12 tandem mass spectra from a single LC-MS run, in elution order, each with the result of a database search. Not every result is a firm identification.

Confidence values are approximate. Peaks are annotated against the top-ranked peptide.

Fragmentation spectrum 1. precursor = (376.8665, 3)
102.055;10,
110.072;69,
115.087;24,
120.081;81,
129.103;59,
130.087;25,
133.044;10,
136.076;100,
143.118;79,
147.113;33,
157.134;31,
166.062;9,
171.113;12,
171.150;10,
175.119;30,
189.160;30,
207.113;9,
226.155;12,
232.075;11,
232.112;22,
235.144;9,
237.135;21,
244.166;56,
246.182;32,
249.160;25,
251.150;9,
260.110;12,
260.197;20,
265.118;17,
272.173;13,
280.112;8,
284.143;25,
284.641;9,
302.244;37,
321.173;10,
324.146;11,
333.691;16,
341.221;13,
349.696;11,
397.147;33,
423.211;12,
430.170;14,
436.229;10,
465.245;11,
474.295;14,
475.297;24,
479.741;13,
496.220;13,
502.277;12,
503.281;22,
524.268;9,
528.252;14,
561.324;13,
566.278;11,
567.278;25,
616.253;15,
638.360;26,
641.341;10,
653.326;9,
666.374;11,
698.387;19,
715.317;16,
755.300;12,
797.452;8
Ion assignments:
  147.113 y1 +K
  244.166 y2 +P
  666.374 y5 +HWV
  333.691 y5^2
  479.741 y7^2 +YE
  171.113 b2 +AV
  129.103 y1-H2O
  130.087 y1-NH3
  226.155 y2-H2O
  143.118 a2
  430.170 internal YEH
  616.253 internal YEHW
  102.055 imm E
  110.072 imm H
  136.076 imm Y
Peptide candidates: {"AVYEHWVPK": "98%"}

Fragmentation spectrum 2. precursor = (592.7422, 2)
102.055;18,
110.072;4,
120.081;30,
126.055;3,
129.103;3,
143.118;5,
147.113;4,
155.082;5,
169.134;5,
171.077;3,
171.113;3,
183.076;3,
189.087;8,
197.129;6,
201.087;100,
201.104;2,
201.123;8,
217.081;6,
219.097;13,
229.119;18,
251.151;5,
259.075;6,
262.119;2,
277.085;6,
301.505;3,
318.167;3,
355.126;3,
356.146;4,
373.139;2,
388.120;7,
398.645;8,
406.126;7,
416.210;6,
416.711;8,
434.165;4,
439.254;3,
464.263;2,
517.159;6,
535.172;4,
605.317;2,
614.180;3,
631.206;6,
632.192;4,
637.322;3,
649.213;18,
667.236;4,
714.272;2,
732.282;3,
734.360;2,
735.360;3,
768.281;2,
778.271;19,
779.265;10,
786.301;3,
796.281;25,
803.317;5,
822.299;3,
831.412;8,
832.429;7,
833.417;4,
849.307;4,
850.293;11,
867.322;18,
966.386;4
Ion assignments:
  219.097 y2 +EA
  318.167 y3 +V
  277.085 b2 +EM[Oxidation]
  406.126 b3 +E
  535.172 b4 +E
  649.213 b5 +N
  796.281 b6 +F
  867.322 b7 +A
  966.386 b8 +V
  201.087 y2-H2O
  259.075 b2-H2O
  388.120 b3-H2O
  517.159 b4-H2O
  631.206 b5-H2O
  632.192 b5-NH3
  732.282 b6-CH4SO
  778.271 b6-H2O
  779.265 b6-NH3
  803.317 b7-CH4SO
  849.307 b7-H2O
  850.293 b7-NH3
  102.055 a1
  143.118 internal AV-CO
  171.113 internal AV
  201.123 internal VE-CO
  229.119 internal VE
  262.119 internal NF
  120.081 imm F
Peptide candidates: {"EM[Oxidation]EENFAVEA": "99%"}

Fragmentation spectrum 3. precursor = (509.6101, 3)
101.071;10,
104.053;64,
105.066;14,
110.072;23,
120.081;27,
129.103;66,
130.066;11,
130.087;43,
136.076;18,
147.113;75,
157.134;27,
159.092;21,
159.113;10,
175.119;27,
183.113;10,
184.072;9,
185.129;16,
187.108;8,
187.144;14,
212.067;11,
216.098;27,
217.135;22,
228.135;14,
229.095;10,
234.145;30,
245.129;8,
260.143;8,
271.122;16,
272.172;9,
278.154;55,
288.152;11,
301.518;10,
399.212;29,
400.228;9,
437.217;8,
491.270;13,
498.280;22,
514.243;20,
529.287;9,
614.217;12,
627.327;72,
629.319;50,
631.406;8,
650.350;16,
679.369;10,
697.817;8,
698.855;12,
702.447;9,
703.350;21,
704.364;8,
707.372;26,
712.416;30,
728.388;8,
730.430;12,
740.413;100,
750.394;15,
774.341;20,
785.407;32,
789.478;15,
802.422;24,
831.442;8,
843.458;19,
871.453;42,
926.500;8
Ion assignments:
  147.113 y1 +K
  234.145 y2 +S
  679.369 y7
  750.394 y8 +A
  529.287 y10^2 +H[Carbamidomethyl]I
  650.350 y12^2 +LE
  707.372 y13^2 +N
  228.135 b2 +LN
  129.103 y1-H2O
  130.087 y1-NH3
  698.855 y13-NH3^2
  831.442 b7-NH3
  110.072 imm H
Peptide candidates: {"LNLEH[Carbamidomethyl]IATSSAVSK": "70%"}

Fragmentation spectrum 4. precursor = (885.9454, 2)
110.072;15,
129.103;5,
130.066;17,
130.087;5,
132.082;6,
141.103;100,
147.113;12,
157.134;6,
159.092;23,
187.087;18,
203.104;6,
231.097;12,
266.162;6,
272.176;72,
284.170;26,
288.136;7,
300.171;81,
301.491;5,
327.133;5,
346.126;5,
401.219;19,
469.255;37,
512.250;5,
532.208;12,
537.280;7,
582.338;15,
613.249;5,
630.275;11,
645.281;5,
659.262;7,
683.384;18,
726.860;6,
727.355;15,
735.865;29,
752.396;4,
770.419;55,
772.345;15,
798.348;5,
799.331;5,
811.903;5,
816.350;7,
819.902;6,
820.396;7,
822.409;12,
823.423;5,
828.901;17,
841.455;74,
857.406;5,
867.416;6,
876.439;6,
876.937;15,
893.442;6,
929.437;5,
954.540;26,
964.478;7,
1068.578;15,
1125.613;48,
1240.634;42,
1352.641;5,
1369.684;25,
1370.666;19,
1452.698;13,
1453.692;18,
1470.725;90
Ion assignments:
  147.113 y1 +K
  284.170 y2 +H
  469.255 y4 +GQ
  582.338 y5 +L
  683.384 y6 +T
  770.419 y7 +S
  841.455 y8 +A
  954.540 y9 +L
  1068.578 y10 +N
  1125.613 y11 +G
  1240.634 y12 +D
  1369.684 y13 +E
  1470.725 y14 +T
  735.865 y14^2
  828.901 y15^2 +W
  300.171 b2 +IW
  401.219 b3 +T
  645.281 b5 +ED
  816.350 b7 +GN
  929.437 b8 +L
  129.103 y1-H2O
  130.087 y1-NH3
  266.162 y2-H2O
  752.396 y7-H2O
  1352.641 y13-NH3
  1452.698 y14-H2O
  1453.692 y14-NH3
  726.860 y14-H2O^2
  727.355 y14-NH3^2
  819.902 y15-H2O^2
  820.396 y15-NH3^2
  512.250 b4-H2O
  798.348 b7-H2O
  799.331 b7-NH3
  272.176 a2
  876.439 p-H2O^2
  876.937 p-NH3^2
  203.104 internal TE-CO
  231.097 internal TE
  288.136 internal WT
  346.126 internal TED
  532.208 internal WTED
  110.072 imm H
  159.092 imm W
Peptide candidates: {"IWTEDGNLASTLGQHK selected as M+1": "85%"}

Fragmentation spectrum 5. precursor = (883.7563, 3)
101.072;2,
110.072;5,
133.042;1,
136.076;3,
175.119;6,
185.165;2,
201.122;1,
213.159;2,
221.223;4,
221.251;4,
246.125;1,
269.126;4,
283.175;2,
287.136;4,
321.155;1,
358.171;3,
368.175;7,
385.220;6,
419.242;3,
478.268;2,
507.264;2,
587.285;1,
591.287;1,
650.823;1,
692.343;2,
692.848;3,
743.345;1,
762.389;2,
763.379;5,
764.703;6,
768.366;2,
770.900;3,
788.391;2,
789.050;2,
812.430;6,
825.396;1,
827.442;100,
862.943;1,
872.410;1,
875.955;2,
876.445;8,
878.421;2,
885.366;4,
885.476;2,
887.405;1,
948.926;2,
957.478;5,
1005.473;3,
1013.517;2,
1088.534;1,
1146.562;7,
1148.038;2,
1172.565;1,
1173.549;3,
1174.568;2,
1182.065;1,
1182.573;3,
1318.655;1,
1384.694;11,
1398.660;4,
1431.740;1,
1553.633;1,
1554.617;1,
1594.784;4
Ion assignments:
  175.119 y1 +R
  419.242 y3 +ML
  591.287 y5 +GD
  692.343 y6 +T
  763.379 y7 +A
  876.445 y8 +L
  1013.517 y9 +H
  507.264 y9^2
  1173.549 y10 +C[Carbamidomethyl]
  587.285 y10^2
  948.926 y16^2
  1005.473 y17^2 +L
  1146.562 y19^2 +PK[Carbamidomethyl]
  1182.065 y20^2 +A
  287.136 b3 +GTQ
  358.171 b4 +A
  887.405 b15^2
  269.126 b3-H2O
  101.072 imm Q
  110.072 imm H
  133.042 imm C(cam)
  136.076 imm Y
  1182.573 y20^2 iso1
Peptide candidates: {"GTQAPK[Carbamidomethyl]LAETYC[Carbamidomethyl]VC[Carbamidomethyl]HLATGDMLR": "75%"}

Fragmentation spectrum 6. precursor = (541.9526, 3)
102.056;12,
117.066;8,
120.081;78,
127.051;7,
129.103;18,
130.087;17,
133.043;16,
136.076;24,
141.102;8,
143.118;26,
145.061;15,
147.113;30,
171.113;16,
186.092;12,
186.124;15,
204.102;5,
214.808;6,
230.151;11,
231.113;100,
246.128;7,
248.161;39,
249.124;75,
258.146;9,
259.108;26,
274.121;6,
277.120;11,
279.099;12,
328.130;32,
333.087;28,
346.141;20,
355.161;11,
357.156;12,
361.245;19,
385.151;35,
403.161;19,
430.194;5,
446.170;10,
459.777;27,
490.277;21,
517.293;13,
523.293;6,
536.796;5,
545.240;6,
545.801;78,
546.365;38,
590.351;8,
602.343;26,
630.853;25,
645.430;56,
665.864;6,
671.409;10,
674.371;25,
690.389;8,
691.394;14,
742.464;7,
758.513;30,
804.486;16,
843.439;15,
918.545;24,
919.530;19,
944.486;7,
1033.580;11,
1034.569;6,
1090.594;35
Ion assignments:
  147.113 y1 +K
  248.161 y2 +T
  361.245 y3 +I
  546.365 y4 +K[Carbamidomethyl]
  645.430 y5 +V
  758.513 y6 +L
  918.545 y7 +C[Carbamidomethyl]
  459.777 y7^2
  1033.580 y8 +D
  517.293 y8^2
  1090.594 y9 +G
  545.801 y9^2
  602.343 y10^2 +L
  630.853 y11^2 +G
  674.371 y12^2 +S
  277.120 b2 +EF
  129.103 y1-H2O
  130.087 y1-NH3
  230.151 y2-H2O
  536.796 y9-H2O^2
  259.108 b2-H2O
  346.141 b3-H2O
  403.161 b4-H2O
  102.056 a1
  249.124 a2
  117.066 internal SG-CO
  127.051 internal SG-H2O
  143.118 internal GL-CO
  145.061 internal SG
  171.113 internal GL
  246.128 internal C[Carbamidomethyl]L-CO
  258.146 internal SGL
  274.121 internal C[Carbamidomethyl]L
  333.087 internal GDC[Carbamidomethyl]
  446.170 internal LGDC[Carbamidomethyl]
  120.081 imm F
  133.043 imm C(cam)
Peptide candidates: {"EFSGLGDC[Carbamidomethyl]LVK[Carbamidomethyl]ITK": "90%"}

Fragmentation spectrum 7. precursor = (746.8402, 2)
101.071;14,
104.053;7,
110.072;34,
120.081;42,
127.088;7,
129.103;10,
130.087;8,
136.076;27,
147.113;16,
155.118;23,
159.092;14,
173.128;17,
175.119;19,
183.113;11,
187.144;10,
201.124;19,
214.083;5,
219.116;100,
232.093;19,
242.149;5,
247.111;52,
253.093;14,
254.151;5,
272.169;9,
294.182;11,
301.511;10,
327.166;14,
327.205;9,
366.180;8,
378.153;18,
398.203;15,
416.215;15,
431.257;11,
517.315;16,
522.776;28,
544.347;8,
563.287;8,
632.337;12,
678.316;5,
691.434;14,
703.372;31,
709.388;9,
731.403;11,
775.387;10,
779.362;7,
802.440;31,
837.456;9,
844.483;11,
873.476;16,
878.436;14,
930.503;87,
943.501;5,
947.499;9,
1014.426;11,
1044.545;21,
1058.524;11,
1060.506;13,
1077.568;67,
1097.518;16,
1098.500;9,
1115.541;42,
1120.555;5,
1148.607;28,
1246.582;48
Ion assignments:
  147.113 y1 +K
  294.182 y2 +F
  709.388 y6
  943.501 y8 +SF
  1058.524 y9 +D
  1115.541 y10 +G
  1246.582 y11 +M
  247.111 b2 +M[Oxidation]V
  378.153 b3 +M
  129.103 y1-H2O
  130.087 y1-NH3
  1097.518 y10-H2O
  1098.500 y10-NH3
  183.113 b2-CH4SO
  219.116 a2
  416.215 internal NTSL
  104.053 imm M
  120.081 imm F
Peptide candidates: {"M[Oxidation]VMGDSFNTSLFK": "90%"}

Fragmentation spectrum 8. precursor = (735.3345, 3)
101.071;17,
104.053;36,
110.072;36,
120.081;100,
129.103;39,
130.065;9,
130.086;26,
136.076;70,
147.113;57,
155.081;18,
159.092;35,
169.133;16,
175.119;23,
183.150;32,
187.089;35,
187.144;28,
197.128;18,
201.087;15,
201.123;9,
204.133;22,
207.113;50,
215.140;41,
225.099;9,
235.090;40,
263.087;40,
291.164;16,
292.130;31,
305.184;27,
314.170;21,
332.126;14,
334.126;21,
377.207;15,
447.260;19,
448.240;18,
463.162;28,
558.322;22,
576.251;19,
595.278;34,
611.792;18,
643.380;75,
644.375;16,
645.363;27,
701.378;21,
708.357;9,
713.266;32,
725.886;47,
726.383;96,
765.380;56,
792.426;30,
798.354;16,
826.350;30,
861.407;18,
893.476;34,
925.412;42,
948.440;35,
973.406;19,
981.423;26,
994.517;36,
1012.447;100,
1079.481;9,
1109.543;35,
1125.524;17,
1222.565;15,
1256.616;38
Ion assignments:
  147.113 y1 +K
  377.207 y3 +TE
  448.240 y4 +A
  595.278 y5 +M[Oxidation]
  708.357 y6 +I
  765.380 y7 +G
  925.412 y8 +C[Carbamidomethyl]
  1012.447 y9 +S
  1125.524 y10 +I
  1222.565 y11 +P
  611.792 y11^2
  263.087 b2 +MM
  334.126 b3 +A
  463.162 b4 +E
  576.251 b5 +I
  981.423 b9
  129.103 y1-H2O
  130.086 y1-NH3
  701.378 y7-CH4SO
  948.440 y9-CH4SO
  235.090 a2
  314.170 internal AEI
  332.126 internal MAE
  104.053 imm M
  136.076 imm Y
Peptide candidates: {"MMAEIYANGPISC[Carbamidomethyl]GIM[Oxidation]ATEK selected as M+1": "98%"}

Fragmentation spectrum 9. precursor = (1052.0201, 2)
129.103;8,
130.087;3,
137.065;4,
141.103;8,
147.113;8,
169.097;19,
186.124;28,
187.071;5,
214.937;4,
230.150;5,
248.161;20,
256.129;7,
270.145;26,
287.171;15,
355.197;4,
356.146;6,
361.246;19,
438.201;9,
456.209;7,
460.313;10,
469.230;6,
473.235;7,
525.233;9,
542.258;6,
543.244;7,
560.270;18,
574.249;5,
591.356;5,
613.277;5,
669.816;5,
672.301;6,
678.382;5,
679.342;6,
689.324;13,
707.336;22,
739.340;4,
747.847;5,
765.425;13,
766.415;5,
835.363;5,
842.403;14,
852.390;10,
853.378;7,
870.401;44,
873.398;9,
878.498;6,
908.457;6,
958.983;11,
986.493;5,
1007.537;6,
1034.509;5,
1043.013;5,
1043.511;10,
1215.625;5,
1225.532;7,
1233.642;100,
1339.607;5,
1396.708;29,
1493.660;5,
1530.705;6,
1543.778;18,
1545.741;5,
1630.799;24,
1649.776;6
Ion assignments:
  147.113 y1 +K
  248.161 y2 +T
  361.246 y3 +L
  460.313 y4 +V
  591.356 y5 +M
  678.382 y6 +S
  765.425 y7 +S
  878.498 y8 +I
  1007.537 y9 +E
  1233.642 y11 +PE
  1396.708 y12 +Y
  1543.778 y13 +F
  1630.799 y14 +S
  908.457 y15^2 +K[Carbamidomethyl]
  958.983 y16^2 +T
  187.071 b2 +GE
  473.235 b4 +TK[Carbamidomethyl]
  560.270 b5 +S
  707.336 b6 +F
  870.401 b7 +Y
  1225.532 b10 +PEE
  613.277 b10^2
  669.816 b11^2 +I
  129.103 y1-H2O
  130.087 y1-NH3
  230.150 y2-H2O
  1215.625 y11-H2O
  456.209 b4-NH3
  542.258 b5-H2O
  543.244 b5-NH3
  689.324 b6-H2O
  852.390 b7-H2O
  853.378 b7-NH3
  747.847 b13-H2O^2
  679.342 a6
  842.403 a7
  1043.013 p-H2O^2
  1043.511 p-NH3^2
  287.171 internal TK[Carbamidomethyl]
  356.146 internal PEE
  469.230 internal PEEI
Peptide candidates: {"GETK[Carbamidomethyl]SFYPEEISSMVLTK": "75%"}

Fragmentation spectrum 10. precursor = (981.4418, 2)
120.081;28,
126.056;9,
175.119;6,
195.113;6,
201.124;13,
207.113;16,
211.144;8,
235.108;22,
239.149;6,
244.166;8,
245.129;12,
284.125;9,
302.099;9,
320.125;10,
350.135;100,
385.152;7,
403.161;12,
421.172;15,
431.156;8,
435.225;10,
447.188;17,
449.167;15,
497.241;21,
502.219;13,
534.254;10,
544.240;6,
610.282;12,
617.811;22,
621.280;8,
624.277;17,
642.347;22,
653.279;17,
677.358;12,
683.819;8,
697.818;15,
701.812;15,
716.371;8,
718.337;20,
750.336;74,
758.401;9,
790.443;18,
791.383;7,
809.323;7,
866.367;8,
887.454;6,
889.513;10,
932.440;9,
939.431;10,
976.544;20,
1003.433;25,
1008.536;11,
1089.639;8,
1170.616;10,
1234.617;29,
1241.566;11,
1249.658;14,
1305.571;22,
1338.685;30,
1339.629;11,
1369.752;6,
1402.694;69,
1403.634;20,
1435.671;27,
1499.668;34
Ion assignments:
  497.241 y4
  1305.571 y11
  653.279 y11^2
  701.812 y12^2 +P
  1499.668 y13 +P
  750.336 y13^2
  235.108 b2 +SF
  350.135 b3 +D
  1241.566 y11-CH4SO
  621.280 y11-CH4SO^2
  1435.671 y13-CH4SO
  718.337 y13-CH4SO^2
  207.113 a2
  120.081 imm F
Peptide candidates: {"SFDIPPPPM[Oxidation]QSDHPFFS": "85%"}

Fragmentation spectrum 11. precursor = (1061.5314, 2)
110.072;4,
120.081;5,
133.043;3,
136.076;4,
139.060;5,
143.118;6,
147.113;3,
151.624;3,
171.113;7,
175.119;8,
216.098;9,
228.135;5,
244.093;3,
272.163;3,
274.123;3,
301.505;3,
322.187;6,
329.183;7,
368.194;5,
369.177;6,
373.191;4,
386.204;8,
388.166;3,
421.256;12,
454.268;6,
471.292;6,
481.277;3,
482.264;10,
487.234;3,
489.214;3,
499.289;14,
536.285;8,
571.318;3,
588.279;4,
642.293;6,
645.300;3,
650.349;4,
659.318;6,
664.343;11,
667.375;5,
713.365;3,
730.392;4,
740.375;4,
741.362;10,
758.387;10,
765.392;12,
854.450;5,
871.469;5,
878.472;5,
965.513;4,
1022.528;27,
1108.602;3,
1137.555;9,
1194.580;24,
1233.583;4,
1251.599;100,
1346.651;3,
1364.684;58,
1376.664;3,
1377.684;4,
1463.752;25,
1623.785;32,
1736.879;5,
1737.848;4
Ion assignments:
  175.119 y1 +R
  322.187 y2 +F
  421.256 y3 +V
  536.285 y4 +D
  664.343 y6 +GA
  765.392 y7 +T
  878.472 y8 +L
  965.513 y9 +S
  1022.528 y10 +G
  1137.555 y11 +D
  1194.580 y12 +G
  1251.599 y13 +G
  1364.684 y14 +I
  1463.752 y15 +V
  1623.785 y16 +C[Carbamidomethyl]
  1736.879 y17 +L
  171.113 b2 +GI
  272.163 b3 +T
  386.204 b4 +N
  499.289 b5 +L
  659.318 b6 +C[Carbamidomethyl]
  758.387 b7 +V
  871.469 b8 +I
  1233.583 y13-H2O
  368.194 b4-H2O
  369.177 b4-NH3
  481.277 b5-H2O
  482.264 b5-NH3
  642.293 b6-NH3
  740.375 b7-H2O
  741.362 b7-NH3
  854.450 b8-NH3
  143.118 a2
  471.292 a5
  730.392 a7
  216.098 internal TN
  228.135 internal NL
  244.093 internal GAD
  274.123 internal LC[Carbamidomethyl]
  329.183 internal ITN
  373.191 internal LC[Carbamidomethyl]V
  388.166 internal NLC[Carbamidomethyl]
  487.234 internal NLC[Carbamidomethyl]V
  489.214 internal TNLC[Carbamidomethyl]
  120.081 imm F
  133.043 imm C(cam)
Peptide candidates: {"GITNLC[Carbamidomethyl]VIGGDGSLTGADVFR": "99%"}

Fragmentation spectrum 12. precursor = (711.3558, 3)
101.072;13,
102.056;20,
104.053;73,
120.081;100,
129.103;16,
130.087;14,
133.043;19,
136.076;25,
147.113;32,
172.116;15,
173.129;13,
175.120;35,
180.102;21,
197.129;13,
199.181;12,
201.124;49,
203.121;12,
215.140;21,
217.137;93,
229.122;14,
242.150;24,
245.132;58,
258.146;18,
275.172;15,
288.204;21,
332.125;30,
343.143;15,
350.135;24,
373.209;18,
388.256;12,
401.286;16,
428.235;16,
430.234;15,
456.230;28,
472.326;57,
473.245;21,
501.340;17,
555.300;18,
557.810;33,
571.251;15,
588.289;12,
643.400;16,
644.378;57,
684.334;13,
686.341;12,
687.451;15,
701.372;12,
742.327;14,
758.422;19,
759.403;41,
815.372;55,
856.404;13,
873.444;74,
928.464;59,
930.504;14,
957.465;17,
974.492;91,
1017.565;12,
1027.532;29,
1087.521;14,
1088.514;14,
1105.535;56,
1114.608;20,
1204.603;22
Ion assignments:
  175.120 y1 +R
  288.204 y2 +L
  401.286 y3 +I
  472.326 y4 +A
  644.378 y6 +GN[Deamidated]
  759.403 y7 +D
  873.444 y8 +N
  974.492 y9 +T
  1105.535 y10 +M
  1204.603 y11 +V
  245.132 b2 +ML
  473.245 b4 +LD
  815.372 b8
  928.464 b9 +I
  1027.532 b10 +V
  957.465 y9-NH3
  1087.521 y10-H2O
  1088.514 y10-NH3
  217.137 a2
  343.143 internal PMGG
  456.230 internal PMGGI
  555.300 internal PMGGIV
  104.053 imm M
Peptide candidates: {"MLLDPMGGIVMTNDGN[Deamidated]AILR": "98%"}

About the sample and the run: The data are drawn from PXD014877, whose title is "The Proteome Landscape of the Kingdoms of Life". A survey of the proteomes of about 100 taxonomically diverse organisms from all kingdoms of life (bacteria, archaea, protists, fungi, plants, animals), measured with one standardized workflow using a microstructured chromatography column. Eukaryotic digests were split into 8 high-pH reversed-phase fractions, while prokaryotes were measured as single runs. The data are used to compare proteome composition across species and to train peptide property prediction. Recorded for this sample: organism: Gallus gallus; fraction: high-pH fraction 7. The digest was prepared with trypsin. Fragment spectra were generated by HCD and measured on Q Exactive.